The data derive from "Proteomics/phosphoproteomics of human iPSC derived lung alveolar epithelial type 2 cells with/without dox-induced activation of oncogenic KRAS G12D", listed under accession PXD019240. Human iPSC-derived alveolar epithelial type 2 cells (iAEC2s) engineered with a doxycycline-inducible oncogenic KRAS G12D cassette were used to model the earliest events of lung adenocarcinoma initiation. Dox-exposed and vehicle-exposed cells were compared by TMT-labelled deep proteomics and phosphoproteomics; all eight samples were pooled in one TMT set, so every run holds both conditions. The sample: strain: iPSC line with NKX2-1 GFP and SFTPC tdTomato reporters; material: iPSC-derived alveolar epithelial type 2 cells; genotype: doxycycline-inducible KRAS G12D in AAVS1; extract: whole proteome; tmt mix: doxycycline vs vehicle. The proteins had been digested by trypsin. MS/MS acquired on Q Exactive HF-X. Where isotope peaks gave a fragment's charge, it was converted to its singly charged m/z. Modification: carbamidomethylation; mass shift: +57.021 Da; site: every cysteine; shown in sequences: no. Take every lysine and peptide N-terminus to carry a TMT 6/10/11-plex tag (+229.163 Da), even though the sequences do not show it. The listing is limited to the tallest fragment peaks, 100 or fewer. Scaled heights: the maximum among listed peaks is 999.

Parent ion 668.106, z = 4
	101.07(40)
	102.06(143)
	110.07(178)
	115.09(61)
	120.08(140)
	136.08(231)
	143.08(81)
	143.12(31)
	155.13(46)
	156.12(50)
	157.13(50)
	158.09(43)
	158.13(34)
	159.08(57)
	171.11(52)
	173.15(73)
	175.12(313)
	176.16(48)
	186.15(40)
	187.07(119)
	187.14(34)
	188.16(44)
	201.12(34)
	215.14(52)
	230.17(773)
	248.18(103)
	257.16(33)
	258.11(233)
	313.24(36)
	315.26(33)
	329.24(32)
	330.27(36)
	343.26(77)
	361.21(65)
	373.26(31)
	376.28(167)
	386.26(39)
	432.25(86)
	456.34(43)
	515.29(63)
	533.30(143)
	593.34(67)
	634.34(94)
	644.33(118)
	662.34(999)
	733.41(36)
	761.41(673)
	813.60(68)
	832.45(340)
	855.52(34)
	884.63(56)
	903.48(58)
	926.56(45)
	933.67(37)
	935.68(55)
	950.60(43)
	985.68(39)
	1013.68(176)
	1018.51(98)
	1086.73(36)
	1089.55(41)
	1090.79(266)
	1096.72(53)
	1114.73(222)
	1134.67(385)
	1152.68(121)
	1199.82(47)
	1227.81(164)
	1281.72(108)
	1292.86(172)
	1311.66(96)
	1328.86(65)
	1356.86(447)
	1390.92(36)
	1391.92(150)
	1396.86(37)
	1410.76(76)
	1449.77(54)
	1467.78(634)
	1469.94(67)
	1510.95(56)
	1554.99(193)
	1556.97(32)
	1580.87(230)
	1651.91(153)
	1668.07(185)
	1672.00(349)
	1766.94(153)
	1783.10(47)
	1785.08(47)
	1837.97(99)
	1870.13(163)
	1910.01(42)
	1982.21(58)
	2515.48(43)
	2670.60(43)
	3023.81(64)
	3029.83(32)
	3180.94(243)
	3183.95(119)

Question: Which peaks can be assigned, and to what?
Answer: y_1 +R 175.12 | y_3 +VV 373.26 | y_5 +GY 593.34 | y_6 +K 950.60 | y_7 +W(ox) 1152.68 | y_8 +E 1281.72 | y_9 +E 1410.76 | y_10 +G 1467.78 | y_11 +L 1580.87 | y_12 +A 1651.91 | y_13 +D 1766.94 | y_14 +A 1837.97 | b_1 +M 361.21 | b_2 +A 432.25 | b_3 +T 533.30 | b_4 +E 662.34 | b_5 +V 761.41 | b_6 +A 832.45 | b_7 +A 903.48 | b_8 +D 1018.51 | b_9 +A 1089.55 | y_1-NH3 158.09 | y_2-NH3 257.16 | y_10-H2O 1449.77 | b_3-H2O 515.29 | b_4-H2O 644.33 | a_4 634.34 | a_5 733.41 | int. AA-CO 115.09 | int. AA 143.08 | int. VA-CO 143.12 | int. AD-CO 159.08 | int. VA 171.11 | int. AD 187.07 | int. AAD 258.11 | immonium E 102.06 | immonium Y 136.08 | whole tag 230.17

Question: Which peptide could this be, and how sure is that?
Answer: MATEVAADALGEEW(ox)KGYVVR
Reliability: 90%
Alternatives: none in contention

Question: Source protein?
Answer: Small ribosomal subunit protein eS6 (RPS6, P62753), residues 32 to 51.

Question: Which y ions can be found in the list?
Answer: y1, y3, y5, y6, y7, y8, y9, y10, y11, y12, y13 and y14.

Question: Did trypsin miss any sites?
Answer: 1 in total, after K15.